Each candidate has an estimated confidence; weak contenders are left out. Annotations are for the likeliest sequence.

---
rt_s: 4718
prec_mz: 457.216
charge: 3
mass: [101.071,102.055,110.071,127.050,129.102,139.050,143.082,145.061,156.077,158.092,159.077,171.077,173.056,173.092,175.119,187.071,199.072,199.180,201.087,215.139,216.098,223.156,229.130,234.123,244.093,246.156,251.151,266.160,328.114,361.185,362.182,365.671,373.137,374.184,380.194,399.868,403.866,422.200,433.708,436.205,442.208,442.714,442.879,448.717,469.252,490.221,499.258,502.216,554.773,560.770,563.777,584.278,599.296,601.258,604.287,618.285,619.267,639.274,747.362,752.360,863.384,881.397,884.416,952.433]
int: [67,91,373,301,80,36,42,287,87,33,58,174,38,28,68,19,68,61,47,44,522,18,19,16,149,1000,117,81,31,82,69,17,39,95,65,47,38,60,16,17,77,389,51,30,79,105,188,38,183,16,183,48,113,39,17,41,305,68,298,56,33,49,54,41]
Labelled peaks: 102.06 [immonium E] | 110.07 [immonium H] | 145.06 [a1] | 158.09 [y1-NH3] | 159.08 [int DA-CO] | 173.06 [b1] | 173.09 [int AE-CO] | 175.12 [y1] | 187.07 [int DA] | 201.09 [int AE] | 216.10 [a2] | 223.16 [int LH-CO] | 229.13 [y2-NH3] | 244.09 [b2] | 246.16 [y2] | 251.15 [int LH] | 266.16 [int HK] | 361.19 [y3] | 362.18 [int ELH-H2O] | 365.67 [y6-NH3²⁺] | 373.14 [b3] | 374.18 [y6²⁺] | 380.19 [int ELH] | 399.87 [y10³⁺] | 433.71 [y7-H2O²⁺] | 442.71 [y7²⁺] | 490.22 [y4] | 499.26 [y8²⁺] | 502.22 [int KEED] | 554.77 [y9-H2O²⁺] | 563.78 [y9²⁺] | 599.30 [y10²⁺] | 601.26 [y5-H2O] | 619.27 [y5] | 747.36 [y6] | 863.38 [b7-NH3] | 884.42 [y7]
Candidate peptides:
1. [Carbamidomethyl]-DAELHKEEDAR, 65%
2. D[Carbamidomethyl]AELHKEEDAR, 20%
The peaks do not settle the modification site.
Source protein: Chaperone protein DnaK (dnaK, Q9ZMW4)
Location: 512-522
Protein's organism: Helicobacter pylori

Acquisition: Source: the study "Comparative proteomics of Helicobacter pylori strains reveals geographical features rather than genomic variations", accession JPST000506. Experimental condition: organism: Helicobacter pylori. Proteins were digested with trypsin.